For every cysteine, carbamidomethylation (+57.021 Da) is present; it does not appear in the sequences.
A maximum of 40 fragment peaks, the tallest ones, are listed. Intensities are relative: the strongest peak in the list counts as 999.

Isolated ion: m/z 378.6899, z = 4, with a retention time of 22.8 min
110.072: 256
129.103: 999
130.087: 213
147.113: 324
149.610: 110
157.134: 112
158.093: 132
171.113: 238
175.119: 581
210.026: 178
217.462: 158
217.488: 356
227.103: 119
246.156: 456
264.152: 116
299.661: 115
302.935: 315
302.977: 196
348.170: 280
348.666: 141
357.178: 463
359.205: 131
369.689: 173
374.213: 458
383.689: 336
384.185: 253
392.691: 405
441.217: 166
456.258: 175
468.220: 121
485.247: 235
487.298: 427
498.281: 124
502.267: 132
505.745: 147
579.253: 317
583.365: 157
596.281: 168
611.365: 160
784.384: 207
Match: KICSHSAPEQQAR
Assignment confidence: almost certain, 99%
Other candidates: none found
Elemental formula: C61H102N22O21S
Mass error: -0.4 ppm
Bonds covered: 7 of 12
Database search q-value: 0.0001
Protein's organism: Homo sapiens
Fragment assignments:
110.072: 256 "H immonium"
129.103: 999 "?"
130.087: 213 "?"
147.113: 324 "?"
149.610: 110 "?"
157.134: 112 "?"
158.093: 132 "y1-NH3"
171.113: 238 "?"
175.119: 581 "y1"
210.026: 178 "?"
217.462: 158 "?"
217.488: 356 "?"
227.103: 119 "internal PE"
246.156: 456 "y2"
264.152: 116 "?"
299.661: 115 "?"
302.935: 315 "?"
302.977: 196 "?"
348.170: 280 "b6-H2O 2+"
348.666: 141 "b6-NH3 2+"
357.178: 463 "b6 2+"
359.205: 131 "?"
369.689: 173 "?"
374.213: 458 "y3"
383.689: 336 "b7-H2O 2+"
384.185: 253 "b7-NH3 2+"
392.691: 405 "b7 2+"
441.217: 166 "b8 2+"
456.258: 175 "?"
468.220: 121 "?"
485.247: 235 "y4-NH3"
487.298: 427 "?"
498.281: 124 "?"
502.267: 132 "y4"
505.745: 147 "b9 2+"
579.253: 317 "?"
583.365: 157 "?"
596.281: 168 "?"
611.365: 160 "?"
784.384: 207 "b7"

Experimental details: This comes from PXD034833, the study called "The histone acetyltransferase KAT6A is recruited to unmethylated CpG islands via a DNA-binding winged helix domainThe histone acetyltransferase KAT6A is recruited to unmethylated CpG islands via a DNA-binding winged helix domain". Sample species: Homo sapiens. Sample conditions: strain: HEK293; material: cells; extract: FLAG immunoprecipitation. Protein cleavage by trypsin. Fragmentation: HCD; instrument: Q Exactive HF.